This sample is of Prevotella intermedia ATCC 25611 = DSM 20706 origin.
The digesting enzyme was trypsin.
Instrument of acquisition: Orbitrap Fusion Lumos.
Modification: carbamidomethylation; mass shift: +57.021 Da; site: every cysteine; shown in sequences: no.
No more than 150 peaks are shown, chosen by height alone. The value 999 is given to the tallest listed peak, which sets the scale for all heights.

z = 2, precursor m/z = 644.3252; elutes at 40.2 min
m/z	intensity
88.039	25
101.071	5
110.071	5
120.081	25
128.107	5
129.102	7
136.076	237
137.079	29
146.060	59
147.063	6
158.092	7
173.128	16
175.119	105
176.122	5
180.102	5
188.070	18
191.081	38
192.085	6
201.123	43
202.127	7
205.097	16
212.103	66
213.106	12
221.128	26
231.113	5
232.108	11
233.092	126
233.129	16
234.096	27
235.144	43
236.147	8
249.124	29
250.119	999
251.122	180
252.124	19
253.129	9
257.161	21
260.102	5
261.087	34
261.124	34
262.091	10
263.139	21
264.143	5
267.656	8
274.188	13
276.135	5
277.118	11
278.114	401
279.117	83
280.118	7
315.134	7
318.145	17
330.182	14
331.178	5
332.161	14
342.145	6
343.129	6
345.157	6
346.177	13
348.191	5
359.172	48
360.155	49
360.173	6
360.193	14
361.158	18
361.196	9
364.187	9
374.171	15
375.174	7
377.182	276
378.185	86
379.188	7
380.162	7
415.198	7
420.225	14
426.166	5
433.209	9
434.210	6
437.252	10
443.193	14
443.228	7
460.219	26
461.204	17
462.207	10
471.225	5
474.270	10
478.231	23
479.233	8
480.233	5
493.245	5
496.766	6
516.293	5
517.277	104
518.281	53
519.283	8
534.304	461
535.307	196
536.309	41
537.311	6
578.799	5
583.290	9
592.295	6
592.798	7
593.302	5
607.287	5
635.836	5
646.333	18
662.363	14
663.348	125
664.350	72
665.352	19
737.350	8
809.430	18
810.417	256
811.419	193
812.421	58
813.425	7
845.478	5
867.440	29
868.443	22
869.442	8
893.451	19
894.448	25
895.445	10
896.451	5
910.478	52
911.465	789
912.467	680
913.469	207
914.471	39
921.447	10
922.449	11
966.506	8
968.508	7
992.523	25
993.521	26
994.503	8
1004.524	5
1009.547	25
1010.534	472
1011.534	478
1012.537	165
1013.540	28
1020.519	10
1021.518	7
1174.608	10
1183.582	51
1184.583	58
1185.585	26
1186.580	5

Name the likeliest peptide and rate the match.
NYVTFEPYVR
Probability correct: 90%
Close rivals: -

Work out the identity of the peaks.
- 120.081: Imm-F
- 136.076: Imm-Y
- 137.079: Imm-Y iso1
- 158.092: y1-NH3
- 173.128: int VT-CO
- 175.119: y1
- 176.122: y1 iso1
- 201.123: int VT
- 202.127: int VT iso1
- 221.128: int TF-CO
- 231.113: int TF-H2O
- 233.129: int PY-CO
- 235.144: int YV-CO
- 236.147: int YV-CO iso1
- 249.124: int TF
- 250.119: a2
- 251.122: a2 iso1
- 252.124: a2 iso2
- 257.161: y2-NH3
- 260.102: b2-H2O
- 261.087: b2-NH3
- 261.124: int PY
- 262.091: b2-NH3 iso1
- 263.139: int YV
- 264.143: int YV iso1
- 274.188: y2
- 277.118: int FE
- 278.114: b2
- 279.117: b2 iso1
- 280.118: b2 iso2
- 330.182: int VTF-H2O
- 346.177: int YVT-H2O
- 348.191: int VTF
- 359.172: b3-H2O
- 360.155: b3-NH3
- 360.173: b3-H2O iso1
- 360.193: int PYV
- 361.158: b3-NH3 iso1
- 364.187: int YVT
- 374.171: int FEP
- 375.174: int FEP iso1
- 377.182: b3
- 378.185: b3 iso1
- 379.188: b3 iso2
- 420.225: y3-NH3
- 437.252: y3
- 460.219: b4-H2O
- 461.204: b4-NH3
- 462.207: b4-NH3 iso1
- 478.231: b4
- 479.233: b4 iso1
- 480.233: b4 iso2
- 496.766: y8-H2O++
- 516.293: y4-H2O
- 517.277: y4-NH3
- 518.281: y4-NH3 iso1
- 519.283: y4-NH3 iso2
- 534.304: y4
- 535.307: y4 iso1
- 536.309: y4 iso2
- 537.311: y4 iso3
- 607.287: b5-H2O
- 663.348: y5
- 664.350: y5 iso1
- 665.352: y5 iso2
- 810.417: y6
- 811.419: y6 iso1
- 812.421: y6 iso2
- 813.425: y6 iso3
- 893.451: y7-H2O
- 911.465: y7
- 912.467: y7 iso1
- 913.469: y7 iso2
- 914.471: y7 iso3
- 992.523: y8-H2O
- 993.521: y8-H2O iso1
- 1010.534: y8
- 1011.534: y8 iso1
- 1012.537: y8 iso2
- 1013.540: y8 iso3